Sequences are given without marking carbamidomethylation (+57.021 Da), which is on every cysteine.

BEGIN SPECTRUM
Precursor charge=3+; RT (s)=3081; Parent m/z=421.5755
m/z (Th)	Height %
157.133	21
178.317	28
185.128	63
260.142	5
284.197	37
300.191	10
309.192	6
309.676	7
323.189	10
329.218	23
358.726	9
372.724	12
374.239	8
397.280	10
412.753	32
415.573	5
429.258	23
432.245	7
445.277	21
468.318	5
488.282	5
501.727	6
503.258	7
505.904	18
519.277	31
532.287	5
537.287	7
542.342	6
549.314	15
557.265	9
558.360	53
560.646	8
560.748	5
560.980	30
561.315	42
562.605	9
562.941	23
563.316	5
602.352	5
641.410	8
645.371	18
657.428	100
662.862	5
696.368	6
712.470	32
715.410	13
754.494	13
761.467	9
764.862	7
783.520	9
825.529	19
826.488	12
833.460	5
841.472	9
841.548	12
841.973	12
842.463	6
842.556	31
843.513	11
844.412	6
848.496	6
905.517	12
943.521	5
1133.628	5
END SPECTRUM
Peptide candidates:
#1 FRDILVSGEVK	0.99
Chemical formula: C57H95N15O17; Calculated mass: 1261.7030 Da; Precursor mass error: +1.3 ppm; Intensity explained: 17%; Bond coverage: 7 of 10; Stretches of unproven order: F1-R2, D3-I4, E9-V10
Fragment assignments: y4 432.245, y5 519.277, y5++ 260.142, y6++ 309.676, z5 503.258, z7 715.410, z9 943.521, b4 532.287, b5 645.371, b5++ 323.189, b6++ 372.724, c4 549.314, c6 761.467, c7 848.496, c8 905.517, c10 1133.628, precursor-H2O+++ 415.573
Probable second peptide in the scan: ALVIAINK, 2+, precursor 421.28. Ions: b2 185.128, b3 284.197, y3 374.239, b4 397.280, y4 445.277, b5 468.318, y5 558.360, y6 657.428

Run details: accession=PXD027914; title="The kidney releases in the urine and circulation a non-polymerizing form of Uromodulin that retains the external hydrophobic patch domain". Sample conditions: organism: Homo sapiens; method: Orbitrap Fusion Lumos, trypsin digest, EThcD. Digestion of the proteins employed trypsin. The data were collected using EThcD fragmentation.